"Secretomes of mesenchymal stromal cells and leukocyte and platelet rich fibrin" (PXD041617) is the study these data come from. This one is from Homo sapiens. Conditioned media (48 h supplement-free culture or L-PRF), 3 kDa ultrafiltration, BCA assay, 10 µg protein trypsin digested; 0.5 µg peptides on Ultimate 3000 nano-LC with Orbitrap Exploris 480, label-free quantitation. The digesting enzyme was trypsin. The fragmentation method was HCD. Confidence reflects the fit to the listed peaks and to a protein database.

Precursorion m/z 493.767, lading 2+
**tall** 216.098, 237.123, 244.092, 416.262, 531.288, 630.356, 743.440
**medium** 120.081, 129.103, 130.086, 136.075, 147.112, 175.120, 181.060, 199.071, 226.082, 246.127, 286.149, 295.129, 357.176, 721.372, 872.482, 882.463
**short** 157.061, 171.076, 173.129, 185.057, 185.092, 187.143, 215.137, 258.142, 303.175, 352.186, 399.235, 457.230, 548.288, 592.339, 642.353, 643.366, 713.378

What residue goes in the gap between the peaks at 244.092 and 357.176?
The separation is 113.084, consistent with leucine or isoleucine (L/I) at residue mass 113.084.

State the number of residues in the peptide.
8 residues long.

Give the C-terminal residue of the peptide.
Arginine, R.

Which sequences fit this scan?
NEIVDLQR
Certainty: high, 99%

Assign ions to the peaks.
630.356,y5
743.440,y6
244.092,b2
531.288,y4
416.262,y3
216.098,a2
175.120,y1
226.082,b2-H2O
357.176,b3
286.149,y2-NH3
872.482,y7
303.175,y2
399.235,y3-NH3
457.230,internal EIVD

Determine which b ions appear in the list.
b2 and b3.

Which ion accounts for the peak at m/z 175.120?
m/z 175.120 is labelled y1, which refers to the last residue (R), charge 1+.

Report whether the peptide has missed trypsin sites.
No, none.